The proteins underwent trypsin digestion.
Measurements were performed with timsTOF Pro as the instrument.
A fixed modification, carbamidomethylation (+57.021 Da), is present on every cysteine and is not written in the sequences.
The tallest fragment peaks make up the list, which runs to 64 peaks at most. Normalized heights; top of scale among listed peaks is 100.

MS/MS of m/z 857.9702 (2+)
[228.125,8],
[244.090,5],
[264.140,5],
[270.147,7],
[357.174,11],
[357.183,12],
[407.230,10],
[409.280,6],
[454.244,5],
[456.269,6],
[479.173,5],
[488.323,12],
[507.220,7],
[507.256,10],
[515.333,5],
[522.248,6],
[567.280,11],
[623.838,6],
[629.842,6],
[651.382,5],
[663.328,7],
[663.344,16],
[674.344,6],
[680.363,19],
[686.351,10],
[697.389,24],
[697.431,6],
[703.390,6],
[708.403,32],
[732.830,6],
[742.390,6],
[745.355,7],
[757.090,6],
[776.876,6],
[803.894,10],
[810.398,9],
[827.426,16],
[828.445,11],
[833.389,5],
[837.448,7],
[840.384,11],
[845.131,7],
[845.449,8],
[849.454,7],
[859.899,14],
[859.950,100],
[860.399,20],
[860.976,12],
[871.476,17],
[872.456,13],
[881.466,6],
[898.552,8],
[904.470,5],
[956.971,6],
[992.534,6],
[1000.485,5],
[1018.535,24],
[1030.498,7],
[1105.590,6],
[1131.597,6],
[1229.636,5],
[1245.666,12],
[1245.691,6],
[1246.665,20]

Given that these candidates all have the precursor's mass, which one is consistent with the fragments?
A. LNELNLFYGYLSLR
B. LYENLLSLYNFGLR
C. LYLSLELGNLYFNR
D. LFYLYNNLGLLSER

Candidate A, LNELNLFYGYLSLR. Number of matched b and y ions: 8 for A, 0 for B, 1 for C and 0 for D.

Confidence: 0.99
Ions assigned:
488.323,y4
651.382,y5
708.403,y6
871.476,y7
1018.535,y8
1245.666,y10
357.174,b3
697.389,b6
567.280,b5-NH3
680.363,b6-NH3
827.426,b7-NH3
849.454,p-NH3++